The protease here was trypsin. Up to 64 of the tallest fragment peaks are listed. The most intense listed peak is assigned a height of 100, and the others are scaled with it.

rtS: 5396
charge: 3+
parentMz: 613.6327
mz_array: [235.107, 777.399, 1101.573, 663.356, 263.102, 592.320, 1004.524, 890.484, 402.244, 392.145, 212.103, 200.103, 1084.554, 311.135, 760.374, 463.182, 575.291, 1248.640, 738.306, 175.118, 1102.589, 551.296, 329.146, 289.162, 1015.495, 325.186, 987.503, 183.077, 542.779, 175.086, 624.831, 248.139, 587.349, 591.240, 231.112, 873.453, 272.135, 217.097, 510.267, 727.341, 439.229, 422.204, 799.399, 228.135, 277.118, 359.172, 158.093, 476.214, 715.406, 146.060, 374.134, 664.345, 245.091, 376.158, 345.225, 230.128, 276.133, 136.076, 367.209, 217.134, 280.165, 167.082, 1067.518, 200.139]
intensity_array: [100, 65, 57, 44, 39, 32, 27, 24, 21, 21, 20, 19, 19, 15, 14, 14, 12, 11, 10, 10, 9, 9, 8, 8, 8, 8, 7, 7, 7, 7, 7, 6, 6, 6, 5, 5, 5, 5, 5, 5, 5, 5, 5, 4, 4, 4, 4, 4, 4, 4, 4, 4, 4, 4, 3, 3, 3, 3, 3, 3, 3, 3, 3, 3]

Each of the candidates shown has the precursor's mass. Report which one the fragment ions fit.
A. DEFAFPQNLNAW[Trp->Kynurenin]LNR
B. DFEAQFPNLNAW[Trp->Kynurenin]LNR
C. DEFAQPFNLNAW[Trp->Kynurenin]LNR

Selected: B, DFEAQFPNLNAW[Trp->Kynurenin]LNR. b and y ion matches: 10 for A, 17 for B and 13 for C.

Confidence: probable
Annotated peaks: 175.118 -> y1, 289.162 -> y2, 402.244 -> y3, 592.320 -> y4, 663.356 -> y5, 777.399 -> y6, 890.484 -> y7, 1004.524 -> y8, 1101.573 -> y9, 551.296 -> y9(2+), 1248.640 -> y10, 624.831 -> y10(2+), 263.102 -> b2, 392.145 -> b3, 463.182 -> b4, 591.240 -> b5, 738.306 -> b6, 158.093 -> y1-17, 272.135 -> y2-17, 575.291 -> y4-17, 760.374 -> y6-17, 873.453 -> y7-17, 987.503 -> y8-17, 1084.554 -> y9-17, 542.779 -> y9-17(2+), 245.091 -> b2-18, 374.134 -> b3-18, 235.107 -> a2, 200.103 -> internal AQ, 200.139 -> internal NL-28, 212.103 -> internal PN, 228.135 -> internal NL, 248.139 -> internal QF-28, 276.133 -> internal QF, 277.118 -> internal FE, 311.135 -> internal EAQ-18, 325.186 -> internal PNL, 329.146 -> internal EAQ, 359.172 -> internal FPN, 376.158 -> internal NAW[Trp->Kynurenin], 439.229 -> internal PNLN, 476.214 -> internal FEAQ, 510.267 -> internal PNLNA